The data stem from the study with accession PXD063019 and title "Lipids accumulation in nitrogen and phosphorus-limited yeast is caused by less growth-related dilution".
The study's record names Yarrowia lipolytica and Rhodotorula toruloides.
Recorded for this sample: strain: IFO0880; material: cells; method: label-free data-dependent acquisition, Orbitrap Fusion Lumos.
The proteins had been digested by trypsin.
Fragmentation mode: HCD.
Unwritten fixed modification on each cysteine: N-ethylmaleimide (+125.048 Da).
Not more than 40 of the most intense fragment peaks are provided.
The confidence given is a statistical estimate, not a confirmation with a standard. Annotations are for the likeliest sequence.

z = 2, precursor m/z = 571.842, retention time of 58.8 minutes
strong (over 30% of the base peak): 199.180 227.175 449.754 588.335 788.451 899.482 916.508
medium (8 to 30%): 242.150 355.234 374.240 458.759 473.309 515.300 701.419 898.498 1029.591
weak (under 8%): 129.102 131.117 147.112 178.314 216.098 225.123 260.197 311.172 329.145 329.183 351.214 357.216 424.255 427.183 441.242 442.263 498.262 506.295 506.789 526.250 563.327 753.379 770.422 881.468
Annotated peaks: 129.102 = y1-H2O; 147.112 = y1; 199.180 = a2; 216.098 = int QS; 227.175 = b2; 242.150 = int LQ; 260.197 = y2; 311.172 = int LQS-H2O; 329.145 = int DVN; 329.183 = int LQS; 351.214 = y6++; 355.234 = b3; 357.216 = y3-NH3; 374.240 = y3; 424.255 = b4-H2O; 442.263 = b4; 449.754 = y8-H2O++; 458.759 = y8++; 473.309 = y4; 506.295 = y9-H2O++; 506.789 = y9-NH3++; 515.300 = y9++; 563.327 = prec-NH3++; 588.335 = y5; 701.419 = y6; 788.451 = y7; 898.498 = y8-H2O; 899.482 = y8-NH3; 916.508 = y8; 1029.591 = y9
Proposed peptide: ILQSIDVNLK (0.99)
Elemental formula: C51H91N13O16
Calculated mass: 1141.6707 Da
Intensity explained: 95%
Backbone bonds with an ion: 9 of 9
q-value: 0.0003
Peptide ends: one end was not made by the enzyme
Residues the ladder does not order: none